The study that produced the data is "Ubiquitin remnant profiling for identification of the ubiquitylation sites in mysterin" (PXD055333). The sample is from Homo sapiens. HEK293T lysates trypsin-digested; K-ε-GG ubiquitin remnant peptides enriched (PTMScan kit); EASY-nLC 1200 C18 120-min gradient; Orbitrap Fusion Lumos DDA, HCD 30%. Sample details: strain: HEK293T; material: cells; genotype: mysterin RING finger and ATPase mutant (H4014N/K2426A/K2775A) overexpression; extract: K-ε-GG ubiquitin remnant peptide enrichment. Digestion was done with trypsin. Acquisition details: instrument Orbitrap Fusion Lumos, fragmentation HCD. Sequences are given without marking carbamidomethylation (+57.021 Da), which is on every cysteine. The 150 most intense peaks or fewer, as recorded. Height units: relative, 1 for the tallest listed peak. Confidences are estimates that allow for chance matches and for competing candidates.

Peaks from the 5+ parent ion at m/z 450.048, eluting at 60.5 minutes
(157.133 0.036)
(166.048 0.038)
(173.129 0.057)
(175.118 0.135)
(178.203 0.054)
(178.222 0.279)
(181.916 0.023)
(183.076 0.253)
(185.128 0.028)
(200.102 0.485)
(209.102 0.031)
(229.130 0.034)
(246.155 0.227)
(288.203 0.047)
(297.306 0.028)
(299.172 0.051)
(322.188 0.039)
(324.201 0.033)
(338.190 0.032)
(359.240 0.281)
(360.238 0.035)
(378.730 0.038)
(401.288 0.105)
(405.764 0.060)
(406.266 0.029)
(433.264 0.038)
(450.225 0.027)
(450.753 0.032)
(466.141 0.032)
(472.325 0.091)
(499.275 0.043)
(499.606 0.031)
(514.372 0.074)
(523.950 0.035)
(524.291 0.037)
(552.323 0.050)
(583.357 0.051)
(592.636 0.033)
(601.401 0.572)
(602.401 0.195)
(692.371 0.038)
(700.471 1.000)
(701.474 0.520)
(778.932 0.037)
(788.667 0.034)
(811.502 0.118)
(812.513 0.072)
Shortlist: {"LAHALLHTQTK(+114.04)EGMELLAR": "probable, 90%"}
Mods: a diglycine remnant of ubiquitin on K11
Monoisotopic mass: 2245.2001 Da
Matched intensity: 17%
Bonds covered: 7 of 18
Observed mass: 2245.204 Da
Order not shown by the fragments: L1-A2, A4-H7, T8-E15
What each peak is: a2 at 157.133; y1 at 175.118; b2 at 185.128; y2-NH3 at 229.130; y2 at 246.155; b3 at 322.188; y3 at 359.240; b7^2 at 378.730; y4 at 472.325; y5-H2O at 583.357